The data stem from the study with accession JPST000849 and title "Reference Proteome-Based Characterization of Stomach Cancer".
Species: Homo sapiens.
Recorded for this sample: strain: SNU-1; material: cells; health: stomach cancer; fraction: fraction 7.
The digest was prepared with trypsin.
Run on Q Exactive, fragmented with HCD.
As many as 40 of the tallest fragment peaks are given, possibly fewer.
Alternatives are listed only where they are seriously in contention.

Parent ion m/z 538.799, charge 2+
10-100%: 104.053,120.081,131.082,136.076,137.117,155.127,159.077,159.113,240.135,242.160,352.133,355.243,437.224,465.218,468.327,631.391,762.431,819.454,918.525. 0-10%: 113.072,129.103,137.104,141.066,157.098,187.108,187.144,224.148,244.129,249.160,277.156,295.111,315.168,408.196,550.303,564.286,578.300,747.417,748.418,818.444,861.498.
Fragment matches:
104.053,Imm-M
129.103,VG-CO internal
131.082,a2+
136.076,Imm-Y
137.117,y1-H2O+
141.066,b2-H2O+
155.127,y1+
157.098,VG internal
159.077,b2+
159.113,SV-CO internal
187.108,SV internal
224.148,y2-H2O+
240.135,b3-H2O+
242.160,y2+
244.129,SVG internal
249.160,YL-CO internal
277.156,YL internal
295.111,MY internal
315.168,b4+
352.133,GMY internal
355.243,y3+
408.196,MYL internal
465.218,GMYL internal
468.327,y4+
631.391,y5+
762.431,y6+
819.454,y7+
918.525,y8+
Potential peptides:
1) ASVGMYLISK[+8.0142] - 99%
Molecular formula: C42[13C]6H81N9[15N]2O14S | Theoretical neutral mass: 1075.5827 Da | Bond coverage: 8 of 9 | Neutral mass: 1075.583 Da